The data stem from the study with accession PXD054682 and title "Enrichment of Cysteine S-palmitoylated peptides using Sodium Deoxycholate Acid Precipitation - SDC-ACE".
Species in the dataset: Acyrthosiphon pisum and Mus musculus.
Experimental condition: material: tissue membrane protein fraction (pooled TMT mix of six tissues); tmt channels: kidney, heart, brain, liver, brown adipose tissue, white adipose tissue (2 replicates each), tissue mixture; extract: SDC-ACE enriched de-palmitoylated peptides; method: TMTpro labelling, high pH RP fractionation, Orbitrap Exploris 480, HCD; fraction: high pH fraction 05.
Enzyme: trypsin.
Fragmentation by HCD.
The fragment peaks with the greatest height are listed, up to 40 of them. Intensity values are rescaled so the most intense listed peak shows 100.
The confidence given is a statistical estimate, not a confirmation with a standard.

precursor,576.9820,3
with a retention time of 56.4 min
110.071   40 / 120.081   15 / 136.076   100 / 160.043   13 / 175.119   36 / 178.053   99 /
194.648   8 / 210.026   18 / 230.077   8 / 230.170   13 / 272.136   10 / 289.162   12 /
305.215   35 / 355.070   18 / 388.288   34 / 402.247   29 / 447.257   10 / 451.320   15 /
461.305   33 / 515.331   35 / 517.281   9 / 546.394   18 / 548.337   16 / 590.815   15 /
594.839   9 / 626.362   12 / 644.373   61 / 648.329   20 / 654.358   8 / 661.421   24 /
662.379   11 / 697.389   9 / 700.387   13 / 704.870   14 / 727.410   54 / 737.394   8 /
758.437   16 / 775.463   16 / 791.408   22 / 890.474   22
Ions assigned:
175.119 y1 +R
289.162 y2 +N
402.247 y3 +L
515.331 y4 +I
644.373 y5 +E
791.408 y6 +M[+15.9949]
546.394 b2 +LK[+304.2071]
661.421 b3 +D
775.463 b4 +N
272.136 y2-NH3
626.362 y5-H2O
727.410 y6-CH4SO
890.474 y7-CH4SO
758.437 b4-NH3
230.077 internal-DN
548.337 internal-K[+304.2071]D
662.379 internal-K[+304.2071]DN
136.076 imm(Y)
305.215 cleaved tag
First choice: LK[+304.2071]DNYM[+15.9949]EILNR
Confidence: 99%
Mods: a TMTpro tag on K2 and oxidation on M6
Formula: C69[13C]7H126N18[15N]2O23S
Precursor error: +2.4 ppm
Share of listed intensity explained: 56%
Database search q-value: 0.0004
Measured neutral mass: 1727.924 Da